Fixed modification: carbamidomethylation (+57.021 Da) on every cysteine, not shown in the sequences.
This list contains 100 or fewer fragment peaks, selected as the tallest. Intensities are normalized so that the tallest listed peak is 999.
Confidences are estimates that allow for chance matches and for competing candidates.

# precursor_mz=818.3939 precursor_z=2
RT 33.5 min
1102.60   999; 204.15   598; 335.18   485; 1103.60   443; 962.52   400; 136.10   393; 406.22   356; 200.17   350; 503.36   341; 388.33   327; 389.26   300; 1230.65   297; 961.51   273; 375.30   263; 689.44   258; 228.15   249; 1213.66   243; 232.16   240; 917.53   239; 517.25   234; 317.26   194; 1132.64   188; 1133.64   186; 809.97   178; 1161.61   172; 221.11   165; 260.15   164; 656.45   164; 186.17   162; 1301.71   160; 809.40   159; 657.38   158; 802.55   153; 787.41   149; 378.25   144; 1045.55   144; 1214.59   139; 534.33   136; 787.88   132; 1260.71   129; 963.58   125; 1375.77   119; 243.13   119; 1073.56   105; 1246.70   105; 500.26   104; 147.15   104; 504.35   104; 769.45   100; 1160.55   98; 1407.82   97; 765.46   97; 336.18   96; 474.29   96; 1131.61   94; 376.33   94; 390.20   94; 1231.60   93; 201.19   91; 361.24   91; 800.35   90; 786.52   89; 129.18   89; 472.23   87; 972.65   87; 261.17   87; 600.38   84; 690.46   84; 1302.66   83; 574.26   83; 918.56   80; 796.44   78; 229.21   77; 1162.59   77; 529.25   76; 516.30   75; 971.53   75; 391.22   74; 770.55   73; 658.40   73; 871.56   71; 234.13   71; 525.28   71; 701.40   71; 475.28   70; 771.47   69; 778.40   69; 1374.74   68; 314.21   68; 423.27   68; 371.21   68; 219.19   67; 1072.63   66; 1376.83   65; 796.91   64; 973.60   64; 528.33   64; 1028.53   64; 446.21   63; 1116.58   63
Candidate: YGNAQGQDLWDAIGK, high
Molecular formula: C72H106N20O24 | Theoretical neutral mass: 1634.7689 Da | Matched intensity: 48% | Observed mass: 1634.773 Da | Order not fixed by the main ion series: Y1-G2
Annotated peaks: 129.18: y1-H2O, 147.15: y1, 186.17: y2-H2O, 204.15: y2, 221.11: b2, 317.26: y3, 335.18: b3, 371.21: y4-NH3, 378.25: a4, 388.33: y4, 406.22: b4, 503.36: y5, 504.35: y5 iso1, 516.30: b5-H2O, 517.25: b5-NH3, 534.33: b5, 574.26: b6-NH3, 689.44: y6, 690.46: y6 iso1, 701.40: b7-H2O, 802.55: y7, 809.40: p-H2O^2, 917.53: y8, 918.56: y8 iso1, 1028.53: y9-NH3, 1045.55: y9, 1102.60: y10, 1103.60: y10 iso1, 1116.58: b10-NH3, 1213.66: y11-NH3, 1214.59: y11-NH3 iso1, 1230.65: y11, 1231.60: y11 iso1, 1301.71: y12, 1302.66: y12 iso1

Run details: Organism of origin: Nitrosopumilus maritimus SCM1. Sample details: strain: SCM1; material: whole cells; medium: trace metal clean medium with 1 mM ammonia. The enzyme used for digestion was trypsin. The mass spectrometer used for acquisition was Orbitrap Fusion. Fragment m/z values are accurate only to about 0.5.